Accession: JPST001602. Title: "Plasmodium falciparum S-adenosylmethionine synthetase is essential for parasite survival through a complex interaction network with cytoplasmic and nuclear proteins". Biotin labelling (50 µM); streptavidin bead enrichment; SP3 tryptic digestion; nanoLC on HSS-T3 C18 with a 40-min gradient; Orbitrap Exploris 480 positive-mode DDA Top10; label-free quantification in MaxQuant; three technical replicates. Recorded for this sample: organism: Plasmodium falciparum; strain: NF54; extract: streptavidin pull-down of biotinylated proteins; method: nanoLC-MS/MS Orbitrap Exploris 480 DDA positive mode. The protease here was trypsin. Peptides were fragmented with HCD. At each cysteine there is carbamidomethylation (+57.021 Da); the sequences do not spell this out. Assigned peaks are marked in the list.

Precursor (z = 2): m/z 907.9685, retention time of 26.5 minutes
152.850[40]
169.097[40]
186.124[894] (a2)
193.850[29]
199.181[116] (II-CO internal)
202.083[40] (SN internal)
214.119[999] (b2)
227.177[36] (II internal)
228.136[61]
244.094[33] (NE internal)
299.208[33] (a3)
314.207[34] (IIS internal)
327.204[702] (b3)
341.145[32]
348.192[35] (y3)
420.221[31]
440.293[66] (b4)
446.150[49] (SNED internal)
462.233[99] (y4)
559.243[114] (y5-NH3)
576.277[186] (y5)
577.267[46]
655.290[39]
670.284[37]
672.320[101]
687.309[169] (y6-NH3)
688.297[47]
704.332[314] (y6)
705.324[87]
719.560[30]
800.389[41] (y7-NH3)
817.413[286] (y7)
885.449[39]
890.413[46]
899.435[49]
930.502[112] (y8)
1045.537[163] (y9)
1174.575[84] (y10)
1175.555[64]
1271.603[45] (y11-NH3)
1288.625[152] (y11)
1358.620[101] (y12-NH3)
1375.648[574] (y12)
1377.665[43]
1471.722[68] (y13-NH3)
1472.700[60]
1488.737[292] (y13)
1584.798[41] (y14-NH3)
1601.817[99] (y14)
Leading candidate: NVIISNEDIIQNNNSK - confident, 99%
Modifications: none
Elemental formula: C75H127N23O29
Theoretical neutral mass: 1813.9170 Da
Precursor mass error: +3.0 ppm
Precursor neutral mass: 1813.922 Da
Residues the ladder does not order: N1-V2, N14-K16